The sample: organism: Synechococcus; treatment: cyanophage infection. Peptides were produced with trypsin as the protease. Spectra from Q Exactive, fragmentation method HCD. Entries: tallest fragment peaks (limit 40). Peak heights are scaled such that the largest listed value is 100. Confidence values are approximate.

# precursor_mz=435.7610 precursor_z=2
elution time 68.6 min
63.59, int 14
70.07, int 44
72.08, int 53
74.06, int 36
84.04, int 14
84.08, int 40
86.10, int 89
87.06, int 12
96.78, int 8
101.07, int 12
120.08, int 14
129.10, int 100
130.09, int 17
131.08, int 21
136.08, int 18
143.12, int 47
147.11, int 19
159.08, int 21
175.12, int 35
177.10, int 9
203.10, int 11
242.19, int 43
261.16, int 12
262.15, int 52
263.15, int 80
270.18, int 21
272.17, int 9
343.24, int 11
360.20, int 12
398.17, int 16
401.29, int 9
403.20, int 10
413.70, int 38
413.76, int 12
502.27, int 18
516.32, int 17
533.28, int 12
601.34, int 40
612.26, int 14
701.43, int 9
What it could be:
- [Carbamidomethyl]-VLVVGGGGR, 55%
Neutral mass: 869.507 Da
Annotation:
ion	m/z
a1	129.10
immonium L/I	86.10
immonium V	72.08
a2	242.19
y7	601.34
y1	175.12
b2	270.18
y6	502.27
y5	403.20